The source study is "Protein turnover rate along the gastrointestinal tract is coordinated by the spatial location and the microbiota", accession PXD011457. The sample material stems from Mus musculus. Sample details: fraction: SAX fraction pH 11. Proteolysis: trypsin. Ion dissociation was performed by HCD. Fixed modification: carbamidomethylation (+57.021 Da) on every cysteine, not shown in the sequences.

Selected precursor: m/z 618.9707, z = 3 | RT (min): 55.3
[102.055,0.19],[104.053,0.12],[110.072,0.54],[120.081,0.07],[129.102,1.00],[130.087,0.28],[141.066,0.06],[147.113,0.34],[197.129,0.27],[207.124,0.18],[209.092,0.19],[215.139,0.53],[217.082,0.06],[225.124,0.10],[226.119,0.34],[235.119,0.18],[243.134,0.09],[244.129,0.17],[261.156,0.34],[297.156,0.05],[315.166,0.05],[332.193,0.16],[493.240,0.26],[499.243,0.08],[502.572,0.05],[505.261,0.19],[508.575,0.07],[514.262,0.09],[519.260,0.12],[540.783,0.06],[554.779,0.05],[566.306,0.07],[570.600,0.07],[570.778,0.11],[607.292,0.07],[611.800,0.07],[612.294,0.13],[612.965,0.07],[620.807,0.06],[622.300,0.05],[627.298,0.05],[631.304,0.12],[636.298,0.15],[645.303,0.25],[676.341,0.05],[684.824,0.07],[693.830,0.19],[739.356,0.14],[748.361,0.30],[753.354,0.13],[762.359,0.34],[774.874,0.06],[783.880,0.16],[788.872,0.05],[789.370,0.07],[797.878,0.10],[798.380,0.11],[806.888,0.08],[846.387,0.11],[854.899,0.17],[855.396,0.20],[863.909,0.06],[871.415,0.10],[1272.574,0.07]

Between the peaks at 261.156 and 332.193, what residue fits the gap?
The residue mass of alanine (A) is 71.037, which matches the gap of 71.037.

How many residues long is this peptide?
Residue count: 15.

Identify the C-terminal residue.
Lysine, symbol K.

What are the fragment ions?
102.055,a1
104.053,immonium M
110.072,immonium H
129.102,y1-H2O
130.087,y1-NH3
147.113,y1
207.124,int PH-CO
215.139,a2
225.124,b2-H2O
235.119,int PH
243.134,b2
244.129,y2-NH3
261.156,y2
315.166,y3-NH3
332.193,y3
505.261,b8-H2O²⁺
514.262,b8²⁺
566.306,y5
570.778,b9-H2O²⁺
612.965,prec-H2O³⁺
636.298,b10-H2O²⁺
645.303,b10²⁺
676.341,y11-NH3²⁺
684.824,b11-H2O²⁺
693.830,b11²⁺
739.356,b6-NH3
753.354,b12-H2O²⁺
762.359,b12²⁺
788.872,b13-H2O²⁺
789.370,b13-NH3²⁺
797.878,b13²⁺
798.380,y13-NH3²⁺
806.888,y13²⁺
846.387,b14-NH3²⁺
854.899,b14²⁺
855.396,b14²⁺ M+1
871.415,b7
1272.574,b10-NH3

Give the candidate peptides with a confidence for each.
ELEDLRDRMMPHANK
P(correct): 98%
Close rivals: none in contention